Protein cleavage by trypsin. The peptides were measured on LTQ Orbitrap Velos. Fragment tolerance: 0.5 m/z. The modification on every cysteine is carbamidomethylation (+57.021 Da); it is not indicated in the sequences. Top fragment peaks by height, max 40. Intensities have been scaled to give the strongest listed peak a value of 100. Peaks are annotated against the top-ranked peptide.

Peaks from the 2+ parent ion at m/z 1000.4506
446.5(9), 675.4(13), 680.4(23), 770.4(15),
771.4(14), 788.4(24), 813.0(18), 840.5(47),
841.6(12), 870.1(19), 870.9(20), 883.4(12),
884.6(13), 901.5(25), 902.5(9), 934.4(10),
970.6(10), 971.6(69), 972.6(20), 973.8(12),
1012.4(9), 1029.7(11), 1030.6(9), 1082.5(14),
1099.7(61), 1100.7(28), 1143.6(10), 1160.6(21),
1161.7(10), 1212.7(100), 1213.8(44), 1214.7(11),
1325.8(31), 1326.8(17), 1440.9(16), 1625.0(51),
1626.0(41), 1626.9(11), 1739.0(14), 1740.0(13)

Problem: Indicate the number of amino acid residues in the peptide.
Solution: Residues: 17.

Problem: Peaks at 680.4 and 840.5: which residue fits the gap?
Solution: With a residue mass of 160.0, cysteine (C) with carbamidomethylation matches the gap of 160.1.

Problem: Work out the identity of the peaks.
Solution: 446.5 is y4, 675.4 is b6, 680.4 is y6, 770.4 is b7-H2O, 788.4 is b7, 813.0 is y14^2, 840.5 is y7, 841.6 is y7+i, 870.1 is y15^2, 883.4 is b8-H2O, 884.6 is b8-NH3, 901.5 is b8, 902.5 is b8+i, 971.6 is y8, 972.6 is y8+i, 1029.7 is b9, 1030.6 is b9+i, 1082.5 is y9-NH3, 1099.7 is y9, 1100.7 is y9+i, 1143.6 is b10-NH3, 1160.6 is b10, 1161.7 is b10+i, 1212.7 is y10, 1213.8 is y10+i, 1325.8 is y11, 1326.8 is y11+i, 1440.9 is y12, 1625.0 is y14, 1626.0 is y14+i, 1739.0 is y15, 1740.0 is y15+i

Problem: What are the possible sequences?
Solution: TCNPSDILQMCSFLEGK
Reliability: near certain, 99%

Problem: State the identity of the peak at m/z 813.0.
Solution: The signal at m/z 813.0 is annotated y14^2: the last 14 residues (PSDILQMCSFLEGK), charge 2+.

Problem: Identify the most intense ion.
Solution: At m/z 1212.7 the ion is y10, which denotes the last 10 residues (LQMCSFLEGK), charge 1+.